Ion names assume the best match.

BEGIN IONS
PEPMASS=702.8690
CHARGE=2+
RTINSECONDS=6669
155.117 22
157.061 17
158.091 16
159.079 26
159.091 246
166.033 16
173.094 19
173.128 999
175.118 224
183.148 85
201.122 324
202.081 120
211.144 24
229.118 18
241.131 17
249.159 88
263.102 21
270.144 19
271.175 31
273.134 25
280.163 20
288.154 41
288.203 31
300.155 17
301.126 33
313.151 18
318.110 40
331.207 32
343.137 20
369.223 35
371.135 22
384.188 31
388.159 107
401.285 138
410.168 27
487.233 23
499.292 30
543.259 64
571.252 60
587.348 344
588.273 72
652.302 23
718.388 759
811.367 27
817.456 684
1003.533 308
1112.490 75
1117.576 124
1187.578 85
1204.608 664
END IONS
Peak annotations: y1 +R at 175.118 | y2 +L at 288.203 | y3 +L at 401.285 | y5 +GE at 587.348 | y6 +M at 718.388 | y7 +V at 817.456 | y8 +W at 1003.533 | y9 +N at 1117.576 | y10 +S at 1204.608 | b2 +TV at 201.122 | b3 +S at 288.154 | b5 +NW at 588.273 | y1-NH3 at 158.091 | y2-NH3 at 271.175 | y10-NH3 at 1187.578 | b3-H2O at 270.144 | b4-H2O at 384.188 | b5-NH3 at 571.252 | a2 at 173.128 | SN internal at 202.081 | NW-CO internal at 273.134 | GEL internal at 300.155 | NW internal at 301.126 | MGE internal at 318.110 | SNW internal at 388.159 | W immonium at 159.091
Matches:
  TVSNWVMGELLR | almost certain
Modified residues: none; Calculated monoisotopic mass: 1403.7231 Da; Matched intensity: 88%; Bonds covered: 9 of 11; Protein: Aspartyl/glutamyl-tRNA(Asn/Gln) amidotransferase subunit B (gatB, A0ABM8RD47); Protein positions: 343-354; Order not fixed by the main ion series: T1-V2, G8-E9

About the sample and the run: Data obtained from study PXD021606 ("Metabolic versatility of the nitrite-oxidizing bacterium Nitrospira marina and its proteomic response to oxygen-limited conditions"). The material is from Nitrospira marina Nb-295. Experimental condition: strain: Nb-295; material: cells. The peptides result from digestion with trypsin. MS/MS acquired on Q Exactive.